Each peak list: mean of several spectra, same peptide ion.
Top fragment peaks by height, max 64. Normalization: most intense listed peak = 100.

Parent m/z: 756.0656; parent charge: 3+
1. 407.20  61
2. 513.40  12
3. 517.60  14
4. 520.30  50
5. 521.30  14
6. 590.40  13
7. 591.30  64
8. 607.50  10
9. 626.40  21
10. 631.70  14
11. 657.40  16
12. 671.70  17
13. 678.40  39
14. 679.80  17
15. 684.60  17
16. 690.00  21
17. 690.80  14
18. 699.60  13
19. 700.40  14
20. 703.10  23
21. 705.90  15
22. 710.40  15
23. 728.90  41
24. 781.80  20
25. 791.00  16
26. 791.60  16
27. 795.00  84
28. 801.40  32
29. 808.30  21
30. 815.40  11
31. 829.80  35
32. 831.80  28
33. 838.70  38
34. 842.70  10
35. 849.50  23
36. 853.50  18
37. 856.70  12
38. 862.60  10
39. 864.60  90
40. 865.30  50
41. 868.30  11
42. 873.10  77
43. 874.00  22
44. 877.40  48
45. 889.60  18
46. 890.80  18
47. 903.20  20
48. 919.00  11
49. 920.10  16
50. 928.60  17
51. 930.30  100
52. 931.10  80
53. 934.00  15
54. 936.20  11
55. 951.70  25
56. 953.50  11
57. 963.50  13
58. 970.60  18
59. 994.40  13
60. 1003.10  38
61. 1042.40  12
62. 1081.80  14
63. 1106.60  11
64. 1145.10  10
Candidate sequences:
#1 TANLIINM[Oxidation]LM[Oxidation]QEALSALPYK, probability 0.99
PTMs: oxidation on M8 and oxidation on M10 | Intensity explained: 35% | From protein: Uracil phosphoribosyltransferase 2 (SPAC1399.04c, Q9HE15) | Taxon: Schizosaccharomyces pombe | Order taken from the database: T1-L4, N7-E12, P18-K20
Explained peaks:
930.30 b17++
795.00 b14++
591.30 y5+
407.20 y3+
520.30 y4+
877.40 y15++
678.40 y6+
838.70 b15++
703.10 b12++
626.40 b6+
791.60 y7+
934.00 y16++
521.30 y4+ iso1
862.60 y8+

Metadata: The sample is from Schizosaccharomyces pombe. MS2 fragmentation method: CID. The fragment scans are low resolution (about ±0.5 m/z).